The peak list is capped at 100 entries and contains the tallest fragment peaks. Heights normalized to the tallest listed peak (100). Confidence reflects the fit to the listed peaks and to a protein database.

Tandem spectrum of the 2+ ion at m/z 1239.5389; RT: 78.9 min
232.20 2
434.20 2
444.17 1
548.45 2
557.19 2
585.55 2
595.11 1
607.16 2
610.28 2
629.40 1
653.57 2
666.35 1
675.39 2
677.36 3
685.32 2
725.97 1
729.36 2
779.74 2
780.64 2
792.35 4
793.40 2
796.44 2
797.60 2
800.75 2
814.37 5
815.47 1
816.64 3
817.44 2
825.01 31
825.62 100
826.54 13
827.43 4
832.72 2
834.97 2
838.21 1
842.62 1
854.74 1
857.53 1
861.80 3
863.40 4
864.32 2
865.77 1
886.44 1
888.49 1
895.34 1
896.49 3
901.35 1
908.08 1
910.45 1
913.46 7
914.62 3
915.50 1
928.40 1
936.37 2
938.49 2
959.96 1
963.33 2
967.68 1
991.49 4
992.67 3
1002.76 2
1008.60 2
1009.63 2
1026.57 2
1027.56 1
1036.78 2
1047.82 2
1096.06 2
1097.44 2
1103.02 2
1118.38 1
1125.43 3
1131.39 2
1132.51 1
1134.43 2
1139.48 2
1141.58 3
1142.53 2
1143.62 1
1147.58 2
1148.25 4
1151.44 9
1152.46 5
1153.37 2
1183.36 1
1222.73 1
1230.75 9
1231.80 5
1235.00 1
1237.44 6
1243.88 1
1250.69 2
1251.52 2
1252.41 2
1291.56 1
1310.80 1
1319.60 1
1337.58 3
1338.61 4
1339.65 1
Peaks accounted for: y10 at 1151.44, prec-H2O²⁺ at 1230.75, b9 at 913.46, b8 at 814.37, y10 iso1 at 1152.46, y7 at 792.35, y8 at 863.40, y9 at 991.49, b11 at 1141.58, b9 iso1 at 914.62, y12 at 1337.58, b9-NH3 at 896.49, y6 at 677.36, y9 iso1 at 992.67, b10 at 1026.57, y8 iso1 at 864.32, y7 iso1 at 793.40, b10-H2O at 1008.60, y4 at 434.20, y20-H2O²⁺ at 1103.02, b11 iso1 at 1142.53, b10-H2O iso1 at 1009.63, b10 iso1 at 1027.56, b8 iso1 at 815.47
Proposed peptides:
1. IAAEGDQEVLDSVC(+57.02)QADENSDGR: 0.99
Theoretical neutral mass: 2477.0612 Da
Share of listed intensity explained: 23%
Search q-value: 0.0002
Source protein: M-phase phosphoprotein 8 (MPHOSPH8, Q99549)
Location: 506-528
Peptide ends: one end was not made by the enzyme

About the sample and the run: The biological material was derived from Homo sapiens. Proteins were proteolysed with trypsin. Data were collected with CID fragmentation on Orbitrap Fusion. Low-resolution MS/MS; allow 0.5 m/z on fragment masses.